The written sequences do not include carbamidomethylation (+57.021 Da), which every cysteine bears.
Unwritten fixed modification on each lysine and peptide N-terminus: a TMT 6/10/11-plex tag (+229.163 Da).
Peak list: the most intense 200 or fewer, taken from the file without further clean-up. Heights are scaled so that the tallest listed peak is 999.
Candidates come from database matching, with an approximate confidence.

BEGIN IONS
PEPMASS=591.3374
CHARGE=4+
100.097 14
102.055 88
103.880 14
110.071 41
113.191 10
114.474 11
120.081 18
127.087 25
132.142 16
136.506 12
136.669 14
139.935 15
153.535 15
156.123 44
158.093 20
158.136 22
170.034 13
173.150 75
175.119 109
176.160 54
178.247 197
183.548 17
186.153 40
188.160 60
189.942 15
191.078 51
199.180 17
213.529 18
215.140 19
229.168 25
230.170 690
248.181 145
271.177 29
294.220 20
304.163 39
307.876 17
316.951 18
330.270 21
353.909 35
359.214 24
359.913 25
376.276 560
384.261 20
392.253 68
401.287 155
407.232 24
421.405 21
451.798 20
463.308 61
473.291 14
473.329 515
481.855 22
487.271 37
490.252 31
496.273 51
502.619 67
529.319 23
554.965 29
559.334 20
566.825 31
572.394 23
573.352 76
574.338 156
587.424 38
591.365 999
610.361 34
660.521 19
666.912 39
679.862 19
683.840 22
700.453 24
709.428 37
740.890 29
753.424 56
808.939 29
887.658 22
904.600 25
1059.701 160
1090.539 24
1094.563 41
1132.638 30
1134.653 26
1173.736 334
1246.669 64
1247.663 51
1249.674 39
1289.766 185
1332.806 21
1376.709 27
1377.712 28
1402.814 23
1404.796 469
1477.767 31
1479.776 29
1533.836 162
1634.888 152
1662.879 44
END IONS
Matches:
1. KKDDDDEEIGGPK, probability 99%
PTMs: only the fixed ones; Molecular formula: C91[13C]16H176N20[15N]4O34; Precursor error: +0.3 ppm; Matched intensity: 41%; Bond coverage: 9 of 12; Protein: N-alpha-acetyltransferase 15, NatA auxiliary subunit (NAA15, Q9BXJ9); Protein positions: 627-639; Protein's organism: Homo sapiens; Residues the ladder does not order: K2-D3, I9-G11
Assigned peaks:
mz,ion
102.055,imm(E)
230.170,tag ion
294.220,b1^2
353.909,b3^3
376.276,y1
392.253,b4^3
473.329,y2
554.965,b8^3
587.424,b1
700.453,y5
1289.766,b5
1404.796,b6
1533.836,b7
1634.888,a8
1662.879,b8

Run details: In terms of species, the sample is from Homo sapiens. Experimental condition: material: secretome (cell culture supernatant). Proteins were subjected to digestion with trypsin. The measurements were made on Q Exactive.